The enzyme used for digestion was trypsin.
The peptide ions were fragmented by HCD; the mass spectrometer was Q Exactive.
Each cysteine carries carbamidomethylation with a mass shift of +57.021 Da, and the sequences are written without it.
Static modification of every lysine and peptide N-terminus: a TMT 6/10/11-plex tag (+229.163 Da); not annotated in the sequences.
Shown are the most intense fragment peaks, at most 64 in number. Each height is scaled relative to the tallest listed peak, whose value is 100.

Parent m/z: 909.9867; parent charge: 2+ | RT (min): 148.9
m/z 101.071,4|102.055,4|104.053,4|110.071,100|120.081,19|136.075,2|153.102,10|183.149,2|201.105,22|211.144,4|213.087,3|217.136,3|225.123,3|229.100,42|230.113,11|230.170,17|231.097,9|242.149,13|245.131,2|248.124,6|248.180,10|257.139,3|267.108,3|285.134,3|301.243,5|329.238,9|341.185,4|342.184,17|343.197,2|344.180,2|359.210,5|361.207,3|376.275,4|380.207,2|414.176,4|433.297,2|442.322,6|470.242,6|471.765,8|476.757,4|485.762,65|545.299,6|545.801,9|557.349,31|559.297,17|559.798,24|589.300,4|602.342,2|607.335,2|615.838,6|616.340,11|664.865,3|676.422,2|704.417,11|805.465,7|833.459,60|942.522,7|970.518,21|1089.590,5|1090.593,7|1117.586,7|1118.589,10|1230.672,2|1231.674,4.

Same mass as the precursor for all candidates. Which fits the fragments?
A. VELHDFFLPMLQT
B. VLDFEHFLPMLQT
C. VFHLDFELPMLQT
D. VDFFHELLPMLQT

B, VLDFEHFLPMLQT.

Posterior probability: 99%
Fragment assignments:
110.071,imm H
485.762,b6^2
833.459,b5
229.100,internal PM
557.349,b3
559.798,b7^2+i
201.105,internal PM-28
970.518,b6
120.081,imm F
342.184,internal LPM
559.297,b7^2
230.170,intact tag
242.149,internal LQ
230.113,y2-18
704.417,b4
329.238,b1
231.097,y2-17
805.465,a5
1117.586,b7
942.522,a6
615.838,b8^2
470.242,internal PMLQ
442.322,b2
248.124,y2
1089.590,a7
301.243,a1
589.300,y5
414.176,internal FEH
102.055,y1-18
476.757,b6-18^2
211.144,internal LP
104.053,imm M
101.071,imm Q
285.134,internal HF
217.136,internal ML-28
267.108,internal EH
257.139,internal HF-28
361.207,y3
245.131,internal ML
1230.672,b8
343.197,y3-18
344.180,y3-17
183.149,internal LP-28
676.422,a4